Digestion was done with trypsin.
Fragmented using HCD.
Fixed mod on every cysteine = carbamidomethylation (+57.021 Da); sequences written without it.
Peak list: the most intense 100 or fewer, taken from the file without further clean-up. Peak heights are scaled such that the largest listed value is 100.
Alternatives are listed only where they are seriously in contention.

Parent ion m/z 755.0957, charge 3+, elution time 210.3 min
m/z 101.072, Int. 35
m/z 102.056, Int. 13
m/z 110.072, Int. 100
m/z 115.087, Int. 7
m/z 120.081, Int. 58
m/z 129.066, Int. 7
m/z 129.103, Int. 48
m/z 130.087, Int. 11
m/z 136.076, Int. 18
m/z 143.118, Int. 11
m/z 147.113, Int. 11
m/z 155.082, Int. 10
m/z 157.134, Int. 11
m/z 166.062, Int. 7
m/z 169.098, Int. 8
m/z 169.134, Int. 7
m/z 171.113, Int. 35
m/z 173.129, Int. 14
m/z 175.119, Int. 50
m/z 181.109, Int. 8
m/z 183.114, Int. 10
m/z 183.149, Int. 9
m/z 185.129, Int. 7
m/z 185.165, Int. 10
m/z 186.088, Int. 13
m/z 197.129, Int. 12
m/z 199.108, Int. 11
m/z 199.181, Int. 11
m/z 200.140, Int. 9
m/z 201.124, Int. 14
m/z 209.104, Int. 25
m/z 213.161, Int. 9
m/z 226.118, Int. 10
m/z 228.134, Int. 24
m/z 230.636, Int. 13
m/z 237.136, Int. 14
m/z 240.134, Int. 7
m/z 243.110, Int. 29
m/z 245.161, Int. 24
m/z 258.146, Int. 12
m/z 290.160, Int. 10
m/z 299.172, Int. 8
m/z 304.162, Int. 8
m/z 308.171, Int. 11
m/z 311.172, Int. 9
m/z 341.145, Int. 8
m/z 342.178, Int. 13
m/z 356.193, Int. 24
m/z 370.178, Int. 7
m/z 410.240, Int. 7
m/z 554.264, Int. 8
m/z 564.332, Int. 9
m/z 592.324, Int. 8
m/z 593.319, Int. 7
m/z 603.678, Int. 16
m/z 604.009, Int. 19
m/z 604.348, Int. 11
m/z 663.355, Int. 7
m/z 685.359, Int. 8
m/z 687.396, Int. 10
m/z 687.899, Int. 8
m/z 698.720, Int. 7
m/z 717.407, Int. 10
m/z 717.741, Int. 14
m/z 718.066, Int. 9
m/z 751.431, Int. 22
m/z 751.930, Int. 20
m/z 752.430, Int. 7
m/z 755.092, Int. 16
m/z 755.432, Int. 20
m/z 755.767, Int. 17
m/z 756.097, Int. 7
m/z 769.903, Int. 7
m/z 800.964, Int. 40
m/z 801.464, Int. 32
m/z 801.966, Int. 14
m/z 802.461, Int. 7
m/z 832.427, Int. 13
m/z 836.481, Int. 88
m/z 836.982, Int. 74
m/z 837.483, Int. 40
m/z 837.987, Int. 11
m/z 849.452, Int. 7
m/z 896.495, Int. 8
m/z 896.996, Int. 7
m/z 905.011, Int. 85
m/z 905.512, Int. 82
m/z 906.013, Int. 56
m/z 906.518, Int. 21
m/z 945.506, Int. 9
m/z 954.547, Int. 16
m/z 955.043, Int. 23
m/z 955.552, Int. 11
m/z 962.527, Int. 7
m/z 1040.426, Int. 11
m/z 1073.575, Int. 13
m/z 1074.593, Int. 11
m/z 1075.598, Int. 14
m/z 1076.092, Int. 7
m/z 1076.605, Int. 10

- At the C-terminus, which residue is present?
  R, that is, arginine.

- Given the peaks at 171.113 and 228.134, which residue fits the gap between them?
  The gap is 57.021, which matches glycine (G), residue mass 57.021.

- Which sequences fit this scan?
  #1 IGGQVHAVQALVQLFLERER, probability 99%

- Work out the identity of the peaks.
  immonium Q = 101.072 | immonium E = 102.056 | immonium H = 110.072 | immonium F = 120.081 | a2 = 143.118 | AL-CO internal = 157.134 | b2 = 171.113 | y1 = 175.119 | HA-CO internal = 181.109 | AL internal = 185.129 | LV-CO internal = 185.165 | GQ internal = 186.088 | a3 = 200.140 | HA internal = 209.104 | LV internal = 213.161 | b3 = 228.134 | y3 2+ = 230.636 | VH internal = 237.136 | GGQ internal = 243.110 | AVQ internal = 299.172 | y2 = 304.162 | VHA internal = 308.171 | GGQV internal = 342.178 | b4 = 356.193 | b6 = 592.324 | b7 = 663.355 | y5-NH3 = 685.359 | y11 2+ = 687.396 | y11 2+ isotope = 687.899 | y12 2+ = 751.431 | y12 2+ isotope = 751.930 | y12 2+ 2nd isotope = 752.430 | parent 3+ = 755.092 | parent 3+ isotope = 755.432 | parent 3+ 2nd isotope = 755.767 | parent 3+ 3rd isotope = 756.097 | y13 2+ = 800.964 | y13 2+ isotope = 801.464 | y13 2+ 2nd isotope = 801.966 | y13 2+ 3rd isotope = 802.461 | y6-NH3 = 832.427 | y14 2+ = 836.481 | y14 2+ isotope = 836.982 | y14 2+ 2nd isotope = 837.483 | y14 2+ 3rd isotope = 837.987 | y6 = 849.452 | y15-NH3 2+ = 896.495 | y15-NH3 2+ isotope = 896.996 | y15 2+ = 905.011 | y15 2+ isotope = 905.512 | y15 2+ 2nd isotope = 906.013 | y15 2+ 3rd isotope = 906.518 | y7-NH3 = 945.506 | y16 2+ = 954.547 | y16 2+ isotope = 955.043 | y16 2+ 2nd isotope = 955.552 | y8-NH3 = 1073.575 | y19 2+ = 1075.598 | y19 2+ isotope = 1076.092

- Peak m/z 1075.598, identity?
  The ion observed at m/z 1075.598 is y19 2+. It represents the last 19 residues (GGQVHAVQALVQLFLERER), charge 2+.

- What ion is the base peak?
  m/z 110.072: immonium H, the immonium ion of histidine.

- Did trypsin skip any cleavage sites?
  1, on the C-terminal side of R18.

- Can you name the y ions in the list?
  y1, y2, y3, y6, y11, y12, y13, y14, y15, y16 and y19.